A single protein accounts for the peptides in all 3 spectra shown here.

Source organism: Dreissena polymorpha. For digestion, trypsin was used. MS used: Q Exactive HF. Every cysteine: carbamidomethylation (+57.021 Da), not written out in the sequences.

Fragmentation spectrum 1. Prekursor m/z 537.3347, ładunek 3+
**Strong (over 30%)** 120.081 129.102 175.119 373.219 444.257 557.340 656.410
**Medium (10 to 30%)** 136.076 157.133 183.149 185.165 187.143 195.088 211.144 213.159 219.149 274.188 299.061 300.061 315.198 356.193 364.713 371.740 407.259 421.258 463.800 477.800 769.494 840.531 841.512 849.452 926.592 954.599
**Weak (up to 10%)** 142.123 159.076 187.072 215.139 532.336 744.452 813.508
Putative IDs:
- RKQFPLALVLAPTR [99%]
Fragment annotation:
ion	m/z
imm(F)	120.081
y1	175.119
int(PL-CO)	183.149
int(LV-CO)	185.165
int(PL)	211.144
int(LV)	213.159
y3-NH3	356.193
y3	373.219
b7²⁺	421.258
y4	444.257
b8²⁺	477.800
y5	557.340
y6	656.410
y7	769.494
a7	813.508
y8	840.531
b7	841.512
a8	926.592
b8	954.599

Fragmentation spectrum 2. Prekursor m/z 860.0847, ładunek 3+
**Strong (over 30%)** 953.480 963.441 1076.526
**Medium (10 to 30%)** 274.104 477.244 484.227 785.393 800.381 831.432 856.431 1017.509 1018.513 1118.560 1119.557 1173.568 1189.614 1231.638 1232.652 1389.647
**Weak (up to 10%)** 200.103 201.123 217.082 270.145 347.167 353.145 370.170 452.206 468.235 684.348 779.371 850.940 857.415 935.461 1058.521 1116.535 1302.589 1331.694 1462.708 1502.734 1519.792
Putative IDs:
- KGADALEDYLISEGYPATSIHGDR [99%]
Fragment annotation:
ion	m/z
int(IS)	201.123
int(SE)	217.082
b6-NH3²⁺	270.145
int(SEG)	274.104
y3	347.167
y9-H2O²⁺	468.235
y9²⁺	477.244
y4	484.227
y6	684.348
y7	785.393
b8	800.381
y8	856.431
y9-H2O	935.461
y9	953.480
b9	963.441
b10-H2O	1058.521
b10	1076.526
y10	1116.535
y11	1173.568
b11	1189.614
y13	1389.647
b14	1462.708
y14	1502.734

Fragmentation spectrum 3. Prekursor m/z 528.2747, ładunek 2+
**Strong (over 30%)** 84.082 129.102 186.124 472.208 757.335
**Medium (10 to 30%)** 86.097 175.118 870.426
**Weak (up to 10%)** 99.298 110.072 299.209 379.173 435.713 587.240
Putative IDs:
- GKIGLDHCR [99%]
Fragment annotation:
ion	m/z
imm(K-NH3)	84.082
imm(L/I)	86.097
imm(H)	110.072
y1	175.118
b2	186.124
b3	299.209
y6²⁺	379.173
y7²⁺	435.713
y3	472.208
y4	587.240
y6	757.335
y7	870.426

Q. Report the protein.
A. RNA helicase (DPMN_135998, A0A9D4JDD9).

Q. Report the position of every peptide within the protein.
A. RKQFPLALVLAPTR (377-390), GKIGLDHCR (448-456), KGADALEDYLISEGYPATSIHGDR (578-601).

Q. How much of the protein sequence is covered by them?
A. The sequence coverage is 47 of 784 residues, equal to 6%.